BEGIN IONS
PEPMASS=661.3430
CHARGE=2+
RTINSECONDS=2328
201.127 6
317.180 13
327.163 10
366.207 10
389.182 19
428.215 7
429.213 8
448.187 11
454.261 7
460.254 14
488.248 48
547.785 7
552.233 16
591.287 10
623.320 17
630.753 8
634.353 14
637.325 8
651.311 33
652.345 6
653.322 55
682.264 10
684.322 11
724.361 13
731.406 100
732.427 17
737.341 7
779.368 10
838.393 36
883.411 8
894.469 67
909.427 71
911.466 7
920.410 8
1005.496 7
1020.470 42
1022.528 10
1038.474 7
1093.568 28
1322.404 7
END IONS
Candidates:
1. VEAQYPYQVPK	0.99
Mods: none; Theoretical neutral mass: 1320.6714 Da; Bond coverage: 5 of 10; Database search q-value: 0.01; Neutral mass: 1320.671 Da
Annotation:
634.353  y5
731.406  y6
366.207  y6++
894.469  y7
1022.528  y8
1093.568  y9
428.215  b4
454.261  y4-NH3
1005.496  y8-NH3
389.182  internal QYP
488.248  internal PYQV

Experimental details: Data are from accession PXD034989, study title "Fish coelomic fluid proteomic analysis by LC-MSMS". Digestion protease: trypsin. Note that the instrument was timsTOF Pro.